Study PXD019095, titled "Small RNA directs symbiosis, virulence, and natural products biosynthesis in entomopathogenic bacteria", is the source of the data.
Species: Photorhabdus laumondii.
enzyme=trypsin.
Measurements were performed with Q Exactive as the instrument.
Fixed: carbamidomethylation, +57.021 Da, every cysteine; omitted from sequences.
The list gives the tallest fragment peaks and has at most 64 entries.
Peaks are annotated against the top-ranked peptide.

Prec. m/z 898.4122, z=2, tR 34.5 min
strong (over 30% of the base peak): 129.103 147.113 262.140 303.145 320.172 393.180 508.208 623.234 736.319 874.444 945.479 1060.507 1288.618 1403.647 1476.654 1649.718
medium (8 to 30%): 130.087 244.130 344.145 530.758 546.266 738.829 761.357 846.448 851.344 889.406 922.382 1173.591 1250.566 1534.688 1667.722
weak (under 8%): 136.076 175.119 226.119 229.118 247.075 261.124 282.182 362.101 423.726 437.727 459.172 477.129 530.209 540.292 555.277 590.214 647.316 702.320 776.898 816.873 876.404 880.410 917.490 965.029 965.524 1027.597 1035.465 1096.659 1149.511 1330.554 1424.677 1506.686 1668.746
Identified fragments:
ion	m/z
y1	147.11
y2	262.14
y3	393.18
y4	508.21
y5	623.23
y6	736.32
y7	851.34
y8	922.38
y9	1035.47
y10	1149.51
y11	1250.57
y13	1476.65
y13++	738.83
y14++	816.87
b2	320.17
b4	546.27
b5	647.32
b6	761.36
b7	874.44
b7++	437.73
b8	945.48
b9	1060.51
b9++	530.76
b10	1173.59
b11	1288.62
b12	1403.65
b12++	702.32
b13	1534.69
b14	1649.72
y1-H2O	129.10
y1-NH3	130.09
y2-H2O	244.13
b2-NH3	303.15
a7	846.45
a8	917.49
a13	1506.69
prec-H2O++	889.41
internal DL	229.12
internal DM	247.08
internal DLD	344.15
internal DDM	362.10
internal DLDD	459.17
internal DDMD	477.13
internal PETNI	555.28
immonium Y	136.08
Putative IDs:
1) YRPETNIADLDDMDK [0.99]
Modifications: none; Formula: C75H118N20O29S; Cleavages seen: 13 of 14; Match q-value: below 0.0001; Source protein: Lysine--tRNA ligase (lysS, Q7N1C8); Position in protein: 335-349; Species: Photorhabdus laumondii; Measured neutral mass: 1794.810 Da